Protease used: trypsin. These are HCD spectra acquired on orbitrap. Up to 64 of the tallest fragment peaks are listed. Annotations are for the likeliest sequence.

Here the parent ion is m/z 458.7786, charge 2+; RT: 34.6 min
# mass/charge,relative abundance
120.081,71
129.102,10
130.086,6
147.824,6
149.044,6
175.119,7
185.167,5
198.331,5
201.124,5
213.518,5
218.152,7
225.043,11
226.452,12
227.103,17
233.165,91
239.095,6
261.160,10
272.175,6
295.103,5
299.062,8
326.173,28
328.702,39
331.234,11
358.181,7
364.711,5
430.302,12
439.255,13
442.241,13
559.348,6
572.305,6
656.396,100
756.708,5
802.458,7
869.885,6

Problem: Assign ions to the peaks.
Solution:
* 120.081 = Imm-F
* 129.102 = y1-H2O
* 130.086 = y1-NH3
* 201.124 = y2-NH3
* 218.152 = y2
* 227.103 = internal PE
* 233.165 = a2
* 261.160 = b2
* 326.173 = internal PEV
* 328.702 = y6²⁺
* 331.234 = y3
* 430.302 = y4
* 439.255 = internal IPEV
* 559.348 = y5
* 656.396 = y6

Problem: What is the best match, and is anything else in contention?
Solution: FIPEVLAK
Confidence: secure, 98%
Also possible: none

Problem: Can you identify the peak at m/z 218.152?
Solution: The peak at m/z 218.152 is y2: the last 2 residues (AK), charge 1+.

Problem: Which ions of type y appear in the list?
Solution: y2, y3, y4, y5 and y6.

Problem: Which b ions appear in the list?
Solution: b2.

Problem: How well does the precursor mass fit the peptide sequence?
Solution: Expected m/z 458.7788; deviation -0.3 ppm.